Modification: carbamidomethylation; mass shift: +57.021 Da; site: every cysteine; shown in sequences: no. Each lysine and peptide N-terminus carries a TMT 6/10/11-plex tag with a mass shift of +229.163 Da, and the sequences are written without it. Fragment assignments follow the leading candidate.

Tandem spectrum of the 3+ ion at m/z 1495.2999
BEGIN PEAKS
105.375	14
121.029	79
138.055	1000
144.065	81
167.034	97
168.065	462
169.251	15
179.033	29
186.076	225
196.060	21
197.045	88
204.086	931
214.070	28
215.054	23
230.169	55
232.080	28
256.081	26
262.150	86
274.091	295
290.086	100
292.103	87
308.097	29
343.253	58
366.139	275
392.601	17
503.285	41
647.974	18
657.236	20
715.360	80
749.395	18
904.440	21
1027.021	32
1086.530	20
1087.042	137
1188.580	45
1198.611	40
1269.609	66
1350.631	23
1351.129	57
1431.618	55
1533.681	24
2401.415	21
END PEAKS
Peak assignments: 262.150 y2 +SR | 343.253 b1 +L | 503.285 b2 +C | 715.360 b4 +PD | 1198.611 b8 | 138.055 oxonium HexNAc fragment | 144.065 oxonium HexNAc fragment | 168.065 oxonium HexNAc-2H2O | 186.076 oxonium HexNAc-H2O | 204.086 oxonium HexNAc | 274.091 oxonium NeuAc-H2O | 290.086 oxonium NeuGc-H2O | 292.103 oxonium NeuAc | 308.097 oxonium NeuGc | 366.139 oxonium HexHexNAc | 657.236 oxonium HexHexNAcNeuAc | 1087.042 Y1++ | 1188.580 Y2++ | 1269.609 Y3++ | 1350.631 Y4++ | 230.169 whole tag | 1351.129 Y4++ isotope
Putative peptide: LCPDCPLLAPLN[Glycan:HexNAc4Hex5NeuAc2NeuGc1]DSR picked at isotope +2
Confidence: very likely, 90%
Modified residues: an N-glycan of composition HexNAc4Hex5NeuAc2NeuGc1 on N12
Elemental formula: C176[13C]4H294N29[15N]O96S2
Calculated mass: 4480.8592 Da
Cleavages seen: 5 of 14
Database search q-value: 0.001
Protein's organism: Bos taurus
Measured neutral mass: 4482.878 Da (M+2 peak)

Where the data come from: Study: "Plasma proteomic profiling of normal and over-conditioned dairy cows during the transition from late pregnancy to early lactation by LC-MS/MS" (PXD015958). Sampled organism(s): Bos taurus. Sample details: strain: Holstein; material: blood plasma. Cleavage enzyme: trypsin. Which instrument? Q Exactive Plus.